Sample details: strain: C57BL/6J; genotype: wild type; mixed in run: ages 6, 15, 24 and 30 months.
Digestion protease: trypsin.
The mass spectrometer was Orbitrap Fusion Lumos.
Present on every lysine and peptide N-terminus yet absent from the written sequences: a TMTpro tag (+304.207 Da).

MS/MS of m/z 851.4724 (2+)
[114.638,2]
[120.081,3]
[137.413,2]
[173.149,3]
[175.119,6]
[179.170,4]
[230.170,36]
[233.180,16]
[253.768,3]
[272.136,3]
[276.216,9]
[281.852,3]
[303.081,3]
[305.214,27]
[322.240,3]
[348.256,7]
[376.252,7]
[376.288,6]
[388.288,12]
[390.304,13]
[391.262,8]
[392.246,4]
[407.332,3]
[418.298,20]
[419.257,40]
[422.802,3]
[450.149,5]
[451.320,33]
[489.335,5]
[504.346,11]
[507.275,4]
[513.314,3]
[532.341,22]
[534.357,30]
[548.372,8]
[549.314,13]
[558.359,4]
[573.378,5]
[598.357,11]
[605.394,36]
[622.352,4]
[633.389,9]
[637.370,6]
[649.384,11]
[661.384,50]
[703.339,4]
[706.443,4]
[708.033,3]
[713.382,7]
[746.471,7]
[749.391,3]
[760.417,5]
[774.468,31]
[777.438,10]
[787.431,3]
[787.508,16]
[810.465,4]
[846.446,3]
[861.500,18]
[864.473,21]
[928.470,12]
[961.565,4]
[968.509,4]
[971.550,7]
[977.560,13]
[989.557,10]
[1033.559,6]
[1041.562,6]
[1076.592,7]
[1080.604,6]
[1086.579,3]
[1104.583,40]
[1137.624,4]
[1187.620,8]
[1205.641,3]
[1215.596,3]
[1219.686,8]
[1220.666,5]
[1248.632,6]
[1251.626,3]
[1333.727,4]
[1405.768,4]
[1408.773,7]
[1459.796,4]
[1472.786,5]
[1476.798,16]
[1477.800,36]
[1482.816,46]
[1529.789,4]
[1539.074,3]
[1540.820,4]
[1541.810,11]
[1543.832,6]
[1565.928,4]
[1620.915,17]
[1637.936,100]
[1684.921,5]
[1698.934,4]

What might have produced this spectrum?
NLELSQDM[+15.9949]K
Match confidence: 99%
Could also be: none close

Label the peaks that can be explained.
451.320,y1
598.357,y2
713.382,y3
928.470,y5
1041.562,y6
419.257,b1
532.341,b2
661.384,b3
774.468,b4
861.500,b5
989.557,b6
1104.583,b7
1251.626,b8
534.357,y2-CH4SO
649.384,y3-CH4SO
777.438,y4-CH4SO
864.473,y5-CH4SO
977.560,y6-CH4SO
1219.686,y8-CH4SO
971.550,b6-H2O
1086.579,b7-H2O
1187.620,b8-CH4SO
391.262,a1
504.346,a2
633.389,a3
746.471,a4
961.565,a6
1076.592,a7
305.214,whole tag

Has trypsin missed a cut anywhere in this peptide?
Count: 0.

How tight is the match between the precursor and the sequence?
Compared with the calculated m/z (851.4705), the error amounts to +2.2 ppm.

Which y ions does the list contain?
y1, y2, y3, y5 and y6.